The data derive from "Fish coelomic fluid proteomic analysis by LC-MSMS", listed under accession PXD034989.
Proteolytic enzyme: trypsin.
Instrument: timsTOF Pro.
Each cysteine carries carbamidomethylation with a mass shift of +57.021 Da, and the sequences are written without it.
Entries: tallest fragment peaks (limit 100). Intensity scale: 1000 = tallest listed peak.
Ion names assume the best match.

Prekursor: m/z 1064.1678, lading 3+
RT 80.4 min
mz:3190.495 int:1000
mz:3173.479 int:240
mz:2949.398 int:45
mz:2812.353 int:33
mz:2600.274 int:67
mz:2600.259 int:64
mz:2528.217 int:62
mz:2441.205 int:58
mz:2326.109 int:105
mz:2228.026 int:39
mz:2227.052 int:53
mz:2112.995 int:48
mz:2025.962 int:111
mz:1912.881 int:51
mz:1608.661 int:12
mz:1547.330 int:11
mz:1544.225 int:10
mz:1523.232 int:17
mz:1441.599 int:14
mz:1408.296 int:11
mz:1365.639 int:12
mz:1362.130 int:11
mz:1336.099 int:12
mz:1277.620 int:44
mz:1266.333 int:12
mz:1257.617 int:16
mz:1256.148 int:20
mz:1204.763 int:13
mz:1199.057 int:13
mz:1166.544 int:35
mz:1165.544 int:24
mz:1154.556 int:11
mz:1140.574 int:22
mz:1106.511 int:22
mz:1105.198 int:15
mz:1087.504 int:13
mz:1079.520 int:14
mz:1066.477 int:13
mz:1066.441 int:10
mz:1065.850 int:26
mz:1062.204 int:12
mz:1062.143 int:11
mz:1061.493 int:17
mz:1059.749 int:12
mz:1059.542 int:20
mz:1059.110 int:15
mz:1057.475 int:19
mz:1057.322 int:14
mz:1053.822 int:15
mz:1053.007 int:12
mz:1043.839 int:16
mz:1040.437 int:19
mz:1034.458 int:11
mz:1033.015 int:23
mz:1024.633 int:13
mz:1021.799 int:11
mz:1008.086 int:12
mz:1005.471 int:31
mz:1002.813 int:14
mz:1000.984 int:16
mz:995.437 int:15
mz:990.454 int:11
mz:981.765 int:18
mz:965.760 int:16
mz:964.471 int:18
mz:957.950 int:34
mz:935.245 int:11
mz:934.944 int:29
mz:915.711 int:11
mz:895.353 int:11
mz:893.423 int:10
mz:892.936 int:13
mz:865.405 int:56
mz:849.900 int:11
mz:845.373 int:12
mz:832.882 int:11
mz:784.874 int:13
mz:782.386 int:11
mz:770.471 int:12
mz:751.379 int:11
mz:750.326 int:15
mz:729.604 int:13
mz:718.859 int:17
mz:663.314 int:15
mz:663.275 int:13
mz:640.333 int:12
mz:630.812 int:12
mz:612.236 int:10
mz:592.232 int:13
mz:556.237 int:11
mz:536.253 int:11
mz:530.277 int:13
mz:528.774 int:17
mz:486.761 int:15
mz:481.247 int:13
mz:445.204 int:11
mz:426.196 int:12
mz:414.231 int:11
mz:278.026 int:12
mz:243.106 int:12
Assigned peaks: 243.106 b2, 414.231 int LSNV, 592.232 b5, 630.812 y11-H2O²⁺, 663.275 b6, 865.405 y7, 895.353 b8-H2O, 934.944 y16²⁺, 964.471 y8, 1033.015 y18²⁺, 1061.493 y9-NH3, 1154.556 b21-H2O²⁺, 1165.544 y10, 1912.881 b17, 2025.962 b18, 2112.995 b19, 2227.052 b20, 2326.109 b21, 2441.205 y21, 2528.217 y22, 3190.495 precursor
Leading candidate: NQADYASYGRPVIFDSQLSNVDNDFNLK
Confidence: 0.90
Could also be: none close
Modified residues: none
Explained intensity: 52%
Bonds covered: 11 of 27